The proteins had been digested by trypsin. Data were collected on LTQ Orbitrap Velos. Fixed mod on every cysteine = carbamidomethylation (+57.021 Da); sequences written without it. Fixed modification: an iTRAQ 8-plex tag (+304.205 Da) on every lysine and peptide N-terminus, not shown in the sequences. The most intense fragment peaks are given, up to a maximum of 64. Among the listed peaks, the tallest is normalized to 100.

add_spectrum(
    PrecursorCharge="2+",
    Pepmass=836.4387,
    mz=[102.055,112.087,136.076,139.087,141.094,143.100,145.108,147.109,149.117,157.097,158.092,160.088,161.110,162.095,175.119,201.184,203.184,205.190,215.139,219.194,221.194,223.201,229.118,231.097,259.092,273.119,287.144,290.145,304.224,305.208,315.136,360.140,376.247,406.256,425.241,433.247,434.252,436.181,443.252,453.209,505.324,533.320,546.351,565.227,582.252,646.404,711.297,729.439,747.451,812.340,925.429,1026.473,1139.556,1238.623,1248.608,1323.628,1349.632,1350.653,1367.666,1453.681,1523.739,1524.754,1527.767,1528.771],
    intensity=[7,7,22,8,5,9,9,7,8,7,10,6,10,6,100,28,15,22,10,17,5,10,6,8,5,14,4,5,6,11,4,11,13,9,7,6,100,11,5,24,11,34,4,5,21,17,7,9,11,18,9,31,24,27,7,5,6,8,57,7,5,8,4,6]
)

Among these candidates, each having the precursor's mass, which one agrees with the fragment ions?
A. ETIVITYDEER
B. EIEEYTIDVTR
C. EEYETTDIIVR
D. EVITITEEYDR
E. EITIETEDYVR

Option D, EVITITEEYDR.

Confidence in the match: very strong
Peak assignments: immonium E at 102.06; immonium R-NH3 at 112.09; immonium Y at 136.08; y1-NH3 at 158.09; y1 at 175.12; internal-IT at 215.14; internal-TE at 231.10; internal-EE at 259.09; y2-NH3 at 273.12; y2 at 290.15; internal-TEE at 360.14; a1 at 406.26; b1 at 434.25; y3-NH3 at 436.18; y3 at 453.21; a2 at 505.32; b2 at 533.32; y4-NH3 at 565.23; y4 at 582.25; b3 at 646.40; y5 at 711.30; b4-H2O at 729.44; b4 at 747.45; y6 at 812.34; y7 at 925.43; y8 at 1026.47; y9 at 1139.56; y10 at 1238.62